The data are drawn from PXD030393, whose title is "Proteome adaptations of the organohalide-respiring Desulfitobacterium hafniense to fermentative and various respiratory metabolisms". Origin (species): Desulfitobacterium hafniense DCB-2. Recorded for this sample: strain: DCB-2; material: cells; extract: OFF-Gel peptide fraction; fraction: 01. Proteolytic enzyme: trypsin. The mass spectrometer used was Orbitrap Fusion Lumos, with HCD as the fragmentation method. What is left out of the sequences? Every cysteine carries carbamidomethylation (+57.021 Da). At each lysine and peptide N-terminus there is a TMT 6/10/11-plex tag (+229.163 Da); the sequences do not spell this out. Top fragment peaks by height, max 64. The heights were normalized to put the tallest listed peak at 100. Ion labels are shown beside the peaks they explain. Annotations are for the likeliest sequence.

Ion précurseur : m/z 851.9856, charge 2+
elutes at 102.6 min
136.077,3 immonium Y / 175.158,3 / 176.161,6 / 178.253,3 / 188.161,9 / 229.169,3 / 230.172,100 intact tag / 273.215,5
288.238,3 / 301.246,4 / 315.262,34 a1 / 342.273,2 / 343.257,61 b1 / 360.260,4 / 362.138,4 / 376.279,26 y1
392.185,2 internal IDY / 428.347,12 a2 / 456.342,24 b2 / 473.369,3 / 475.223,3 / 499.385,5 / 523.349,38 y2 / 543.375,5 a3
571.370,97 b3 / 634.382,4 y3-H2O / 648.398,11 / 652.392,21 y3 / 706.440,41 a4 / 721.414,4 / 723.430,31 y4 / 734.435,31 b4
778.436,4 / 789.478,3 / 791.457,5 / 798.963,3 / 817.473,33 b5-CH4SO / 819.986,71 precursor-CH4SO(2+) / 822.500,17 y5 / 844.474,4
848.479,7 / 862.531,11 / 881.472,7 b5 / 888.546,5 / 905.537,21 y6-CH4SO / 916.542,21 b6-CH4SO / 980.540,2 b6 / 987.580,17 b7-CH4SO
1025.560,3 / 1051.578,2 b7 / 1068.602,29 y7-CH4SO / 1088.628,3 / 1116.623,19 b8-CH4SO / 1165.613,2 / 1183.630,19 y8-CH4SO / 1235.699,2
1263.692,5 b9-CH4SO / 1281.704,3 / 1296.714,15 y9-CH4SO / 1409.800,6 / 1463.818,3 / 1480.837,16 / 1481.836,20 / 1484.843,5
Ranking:
* LIDYM[+15.9949]VAEFK | confident
PTMs: oxidation on M5; Elemental formula: C74[13C]8H129N13[15N]2O21S; Monoisotopic mass: 1701.9417 Da; Mass error: +8.8 ppm; Bond coverage: 9 of 9; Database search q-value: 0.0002; Organism: Desulfitobacterium hafniense; Precursor neutral mass: 1701.957 Da; Residues the ladder does not order: none